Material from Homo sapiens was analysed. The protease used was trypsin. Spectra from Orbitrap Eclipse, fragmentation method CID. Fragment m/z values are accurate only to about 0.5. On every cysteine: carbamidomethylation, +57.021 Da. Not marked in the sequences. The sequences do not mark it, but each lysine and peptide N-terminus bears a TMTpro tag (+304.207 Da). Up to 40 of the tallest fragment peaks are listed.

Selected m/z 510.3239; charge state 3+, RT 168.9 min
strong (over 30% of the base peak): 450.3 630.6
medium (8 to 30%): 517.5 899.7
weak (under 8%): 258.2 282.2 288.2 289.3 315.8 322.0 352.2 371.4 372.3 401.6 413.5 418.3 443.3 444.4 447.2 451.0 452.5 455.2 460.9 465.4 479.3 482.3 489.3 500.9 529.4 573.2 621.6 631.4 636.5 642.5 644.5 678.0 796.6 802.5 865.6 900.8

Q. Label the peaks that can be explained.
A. y2 (288.2); y5++ (322.0); b1 (418.3); b5++ (444.4); y7++ (450.3); b6++ (500.9); b2 (517.5); y4 (529.4); b8++ (621.6); b3 (630.6); b3 isotope (631.4); y5 (642.5); b9++ (678.0); y6 (802.5); y7 (899.7); y7 isotope (900.8)

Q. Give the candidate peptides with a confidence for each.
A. LVLPCLQLLR (prob. 0.99)

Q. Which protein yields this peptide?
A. Cytosolic carboxypeptidase 1 (AGTPBP1, Q9UPW5), residues 175 to 184.